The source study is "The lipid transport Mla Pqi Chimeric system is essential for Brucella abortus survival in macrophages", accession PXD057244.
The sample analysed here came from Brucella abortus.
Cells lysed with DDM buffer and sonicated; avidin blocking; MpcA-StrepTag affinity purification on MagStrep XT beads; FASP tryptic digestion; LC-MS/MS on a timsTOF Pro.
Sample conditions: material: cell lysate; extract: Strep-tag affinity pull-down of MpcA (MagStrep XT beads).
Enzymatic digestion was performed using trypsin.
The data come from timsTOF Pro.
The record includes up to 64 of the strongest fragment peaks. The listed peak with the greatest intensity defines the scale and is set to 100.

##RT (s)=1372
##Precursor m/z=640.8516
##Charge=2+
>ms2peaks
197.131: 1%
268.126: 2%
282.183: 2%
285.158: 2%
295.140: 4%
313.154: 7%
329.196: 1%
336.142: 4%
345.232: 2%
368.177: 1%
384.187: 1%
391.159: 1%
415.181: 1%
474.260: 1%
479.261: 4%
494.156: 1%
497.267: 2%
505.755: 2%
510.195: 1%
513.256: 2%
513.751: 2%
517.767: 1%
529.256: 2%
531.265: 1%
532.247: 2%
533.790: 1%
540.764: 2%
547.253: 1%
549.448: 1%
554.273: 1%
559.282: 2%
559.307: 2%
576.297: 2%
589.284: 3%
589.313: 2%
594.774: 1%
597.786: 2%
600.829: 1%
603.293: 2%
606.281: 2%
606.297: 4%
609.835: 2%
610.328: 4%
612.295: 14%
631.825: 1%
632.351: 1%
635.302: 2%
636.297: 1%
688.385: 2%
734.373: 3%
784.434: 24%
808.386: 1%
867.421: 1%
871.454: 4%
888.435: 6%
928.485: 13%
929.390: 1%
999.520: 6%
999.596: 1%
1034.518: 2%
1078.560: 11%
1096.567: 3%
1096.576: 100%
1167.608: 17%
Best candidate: IAPAGSPVNEGLR (secure)
Formula: C55H93N17O18
Monoisotopic mass: 1279.6884 Da
Precursor mass error: +0.2 ppm
Bond coverage: 7 of 12
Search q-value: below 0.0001
Species: Brucella abortus
Precursor neutral mass: 1279.689 Da
Order taken from the database: P7-N9, E10-R13
Explained peaks: 1096.58 is y11, 784.43 is y7, 1167.61 is y12, 928.49 is y9, 1078.56 is y11-H2O, 999.52 is y10, 479.26 is b6-H2O, 871.45 is y8, 497.27 is b6, 282.18 is b3, 632.35 is precursor-NH3^2, 474.26 is y4